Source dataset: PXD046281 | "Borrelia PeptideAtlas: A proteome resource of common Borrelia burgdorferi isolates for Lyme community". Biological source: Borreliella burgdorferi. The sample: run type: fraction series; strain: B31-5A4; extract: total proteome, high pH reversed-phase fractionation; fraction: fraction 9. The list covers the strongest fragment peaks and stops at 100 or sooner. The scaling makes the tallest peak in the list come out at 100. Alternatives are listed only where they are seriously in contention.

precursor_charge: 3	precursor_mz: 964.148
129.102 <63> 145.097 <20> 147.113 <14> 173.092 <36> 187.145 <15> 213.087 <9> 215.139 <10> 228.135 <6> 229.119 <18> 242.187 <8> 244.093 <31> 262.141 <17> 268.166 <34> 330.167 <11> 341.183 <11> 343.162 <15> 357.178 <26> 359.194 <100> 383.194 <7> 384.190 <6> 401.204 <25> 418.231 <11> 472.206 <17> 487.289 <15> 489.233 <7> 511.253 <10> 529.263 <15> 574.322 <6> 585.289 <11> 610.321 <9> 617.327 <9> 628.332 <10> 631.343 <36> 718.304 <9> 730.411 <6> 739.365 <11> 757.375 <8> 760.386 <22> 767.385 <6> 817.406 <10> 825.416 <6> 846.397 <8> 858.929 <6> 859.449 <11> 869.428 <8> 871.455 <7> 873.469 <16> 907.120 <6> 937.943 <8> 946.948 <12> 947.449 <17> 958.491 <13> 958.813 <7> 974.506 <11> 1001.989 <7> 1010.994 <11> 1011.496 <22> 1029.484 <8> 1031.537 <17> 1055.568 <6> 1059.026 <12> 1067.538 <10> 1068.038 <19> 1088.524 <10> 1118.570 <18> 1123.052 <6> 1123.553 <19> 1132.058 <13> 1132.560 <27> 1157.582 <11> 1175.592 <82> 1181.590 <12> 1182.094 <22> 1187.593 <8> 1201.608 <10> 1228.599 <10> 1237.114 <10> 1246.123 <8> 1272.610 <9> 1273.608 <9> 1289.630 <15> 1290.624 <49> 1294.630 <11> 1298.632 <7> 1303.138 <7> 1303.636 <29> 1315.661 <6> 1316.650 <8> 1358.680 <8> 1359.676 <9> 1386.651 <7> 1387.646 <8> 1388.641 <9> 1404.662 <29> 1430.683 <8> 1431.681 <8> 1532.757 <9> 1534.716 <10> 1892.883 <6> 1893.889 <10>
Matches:
1) ATIDQVELKGTSDKNN(deam)GSGTLEGSKPDK	90%
2) ATIDQVELKGTSDKN(deam)NGSGTLEGSKPDK	10%
PTMs: deamidation on N16 | Molecular formula: C119H200N34O49 | Explained intensity: 80% | Observed mass: 2889.422 Da | Residues the ladder does not order: A1-T2, T11-D13, G19-T20
Peak identities (first sequence): 129.102: y1-H2O, 145.097: a2, 147.113: y1, 173.092: b2, 187.145: internal TI-CO, 213.087: internal PD, 215.139: internal TI, 228.135: internal QV, 229.119: internal ID, 242.187: internal LK, 244.093: internal DQ, 262.141: y2, 268.166: b3-H2O, 330.167: internal TID, 341.183: y3-H2O, 343.162: internal DQV, 357.178: internal IDQ, 359.194: y3, 383.194: b4-H2O, 401.204: b4, 472.206: internal DQVE, 487.289: y4, 511.253: b5-H2O, 529.263: b5, 574.322: y5, 610.321: b6-H2O, 628.332: b6, 631.343: y6, 739.365: b7-H2O, 757.375: b7, 760.386: y7, 873.469: y8, 937.943: y19-H2O++, 946.948: y19++, 947.449: y19++ 13C, 1001.989: y20-H2O++, 1010.994: y20++, 1011.496: y20++ 13C, 1031.537: y10, 1055.568: b10, 1059.026: y21-NH3++, 1067.538: y21++, 1068.038: y21++ 13C, 1118.570: y11, 1123.052: y22-H2O++, 1123.553: y22-NH3++, 1132.058: y22++, 1132.560: y22++ 13C, 1157.582: y12-H2O, 1175.592: y12, 1181.590: y23++, 1182.094: y23++ 13C, 1237.114: y24-NH3++, 1272.610: y13-H2O, 1273.608: y13-H2O 13C, 1290.624: y13, 1294.630: y25-NH3++, 1303.138: y25++, 1358.680: b13, 1359.676: y26++, 1386.651: y14-H2O, 1387.646: y14-NH3, 1388.641: y14-NH3 13C, 1404.662: y14, 1532.757: y15, 1892.883: y19, 1893.889: y19 13C